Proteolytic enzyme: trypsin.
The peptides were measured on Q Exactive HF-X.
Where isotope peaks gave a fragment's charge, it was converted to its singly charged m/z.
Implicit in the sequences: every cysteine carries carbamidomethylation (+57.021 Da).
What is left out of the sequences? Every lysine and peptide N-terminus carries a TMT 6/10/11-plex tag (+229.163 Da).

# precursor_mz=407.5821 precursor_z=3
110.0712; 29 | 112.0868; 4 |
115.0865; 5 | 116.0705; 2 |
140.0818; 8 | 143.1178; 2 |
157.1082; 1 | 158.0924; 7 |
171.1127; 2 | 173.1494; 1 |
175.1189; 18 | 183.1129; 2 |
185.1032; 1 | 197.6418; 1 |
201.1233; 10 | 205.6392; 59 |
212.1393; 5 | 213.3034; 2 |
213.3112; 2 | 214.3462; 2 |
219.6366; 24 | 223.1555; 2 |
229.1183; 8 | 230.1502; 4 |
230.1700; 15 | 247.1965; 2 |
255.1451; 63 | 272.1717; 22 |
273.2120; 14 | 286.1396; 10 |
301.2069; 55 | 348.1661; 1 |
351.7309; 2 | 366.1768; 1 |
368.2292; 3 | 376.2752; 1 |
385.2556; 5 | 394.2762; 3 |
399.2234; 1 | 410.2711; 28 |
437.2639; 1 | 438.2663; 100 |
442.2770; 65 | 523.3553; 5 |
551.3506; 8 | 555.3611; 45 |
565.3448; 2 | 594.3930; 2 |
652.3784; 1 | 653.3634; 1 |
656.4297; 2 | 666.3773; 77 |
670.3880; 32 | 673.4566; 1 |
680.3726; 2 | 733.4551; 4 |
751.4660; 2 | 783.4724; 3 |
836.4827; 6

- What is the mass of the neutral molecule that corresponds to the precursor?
  The value is 1219.724 Da, the product of (m/z − 1.00728) and 3.

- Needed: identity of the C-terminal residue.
  It is arginine (R).

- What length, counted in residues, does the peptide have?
  Length: 9 residues.

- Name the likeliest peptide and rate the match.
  {"AHLDIGLPR": "firm, 99%"}

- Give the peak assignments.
  175.12 -> y1; 272.17 -> y2; 385.26 -> y3; 442.28 -> y4; 555.36 -> y5; 670.39 -> y6; 783.47 -> y7; 301.21 -> b1; 438.27 -> b2; 219.64 -> b2++; 551.35 -> b3; 666.38 -> b4; 836.48 -> b6; 157.11 -> y1-H2O; 158.09 -> y1-NH3; 255.15 -> y2-NH3; 368.23 -> y3-NH3; 652.38 -> y6-H2O; 653.36 -> y6-NH3; 273.21 -> a1; 410.27 -> a2; 523.36 -> a3; 143.12 -> internal IG-CO; 171.11 -> internal IG; 201.12 -> internal LD-CO; 229.12 -> internal LD; 286.14 -> internal DIG; 366.18 -> internal HLD; 399.22 -> internal LDIG; 110.07 -> immonium H; 112.09 -> immonium R-NH3; 230.17 -> tag ion

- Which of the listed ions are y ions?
  y1, y2, y3, y4, y5, y6 and y7.